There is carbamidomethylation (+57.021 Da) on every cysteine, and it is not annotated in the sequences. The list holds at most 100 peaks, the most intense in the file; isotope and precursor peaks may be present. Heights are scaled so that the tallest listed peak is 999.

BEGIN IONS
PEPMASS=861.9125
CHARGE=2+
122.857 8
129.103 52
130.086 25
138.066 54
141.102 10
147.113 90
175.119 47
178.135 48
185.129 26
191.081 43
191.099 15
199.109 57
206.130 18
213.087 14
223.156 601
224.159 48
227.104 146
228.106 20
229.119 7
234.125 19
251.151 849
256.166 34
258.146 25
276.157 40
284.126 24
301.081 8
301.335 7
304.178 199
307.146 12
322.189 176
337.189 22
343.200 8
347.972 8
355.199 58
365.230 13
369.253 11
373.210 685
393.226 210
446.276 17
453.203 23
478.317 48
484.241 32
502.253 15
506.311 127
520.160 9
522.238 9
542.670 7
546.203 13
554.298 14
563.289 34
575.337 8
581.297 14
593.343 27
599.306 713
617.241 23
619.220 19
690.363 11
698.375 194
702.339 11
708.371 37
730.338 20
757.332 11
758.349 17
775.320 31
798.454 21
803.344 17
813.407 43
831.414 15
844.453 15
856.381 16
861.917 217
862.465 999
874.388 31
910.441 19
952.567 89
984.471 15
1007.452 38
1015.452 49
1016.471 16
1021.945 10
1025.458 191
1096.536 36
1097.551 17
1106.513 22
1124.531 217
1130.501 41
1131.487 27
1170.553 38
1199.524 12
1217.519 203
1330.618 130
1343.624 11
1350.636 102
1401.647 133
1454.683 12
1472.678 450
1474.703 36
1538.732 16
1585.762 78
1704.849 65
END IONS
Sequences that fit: {"HLAALSDSDDVPEPEK": "99%"}
Mods: none; Mass error: -0.2 ppm; Matched intensity: 74%
Peaks accounted for: {"129.103": "y1-H2O", "130.086": "y1-NH3", "147.113": "y1", "185.129": "internal-LA", "199.109": "internal-PE-CO", "223.156": "a2", "224.159": "a2 iso1", "227.104": "internal-PE", "228.106": "internal-PE iso1", "251.151": "b2", "256.166": "internal-LAA", "258.146": "y2-H2O", "276.157": "y2", "304.178": "b3-H2O", "322.189": "b3", "343.200": "internal-AALS", "355.199": "y3-H2O", "365.230": "a4", "369.253": "internal-LAAL", "373.210": "y3", "393.226": "b4", "453.203": "internal-PEPE", "478.317": "a5", "484.241": "y4-H2O", "502.253": "y4", "506.311": "b5", "575.337": "b6-H2O", "581.297": "y5-H2O", "593.343": "b6", "599.306": "y5", "690.363": "b7-H2O", "698.375": "y6", "708.371": "b7", "813.407": "y7", "861.917": "precursor 2+", "1007.452": "b10-H2O", "1025.458": "b10", "1096.536": "a11", "1106.513": "b11-H2O", "1124.531": "b11", "1217.519": "y11", "1330.618": "y12", "1401.647": "y13", "1454.683": "y14-H2O", "1472.678": "y14", "1585.762": "y15"}

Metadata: The sample was sourced from Streptomyces rimosus subsp. rimosus. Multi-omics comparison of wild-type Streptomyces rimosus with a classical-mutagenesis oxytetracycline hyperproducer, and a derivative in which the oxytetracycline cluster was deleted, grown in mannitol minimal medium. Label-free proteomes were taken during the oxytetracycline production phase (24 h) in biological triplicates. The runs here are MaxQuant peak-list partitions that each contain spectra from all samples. Sample conditions: material: cells. Digest: trypsin. The instrument used was Q Exactive HF. Where isotope peaks gave a fragment's charge, it was converted to its singly charged m/z.